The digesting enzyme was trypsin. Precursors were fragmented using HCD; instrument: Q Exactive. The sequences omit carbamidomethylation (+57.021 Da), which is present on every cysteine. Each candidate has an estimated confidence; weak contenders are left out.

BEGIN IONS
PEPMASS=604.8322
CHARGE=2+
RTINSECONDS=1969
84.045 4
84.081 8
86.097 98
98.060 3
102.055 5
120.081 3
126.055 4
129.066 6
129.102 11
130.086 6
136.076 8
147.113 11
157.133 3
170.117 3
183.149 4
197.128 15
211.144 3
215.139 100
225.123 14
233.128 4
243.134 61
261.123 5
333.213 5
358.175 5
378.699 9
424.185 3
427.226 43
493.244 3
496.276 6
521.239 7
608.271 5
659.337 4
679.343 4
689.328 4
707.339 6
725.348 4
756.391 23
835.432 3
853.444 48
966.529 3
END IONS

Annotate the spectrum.
y1+ at 147.113; y3+ at 333.213; y4+ at 496.276; y5+ at 659.337; y6+ at 756.391; y6++ at 378.699; y7+ at 853.444; y7++ at 427.226; y8+ at 966.529; b2+ at 243.134; y1-H2O+ at 129.102; y1-NH3+ at 130.086; y7-H2O+ at 835.432; b2-H2O+ at 225.123; a1+ at 102.055; a2+ at 215.139; int. IP-CO at 183.149; int. IP at 211.144; int. PY-CO at 233.128; int. PY at 261.123; int. PPY at 358.175; int. PYY at 424.185; int. PPYY at 521.239; int. PPYYS at 608.271; int. PPYYSV at 707.339; immonium E-H2O at 84.045; immonium K-NH3 at 84.081; immonium L/I at 86.097; immonium Y at 136.076

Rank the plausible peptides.
  EIIPPYYSVK (prob. 99%)

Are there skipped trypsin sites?
None were missed.

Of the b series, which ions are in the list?
b2.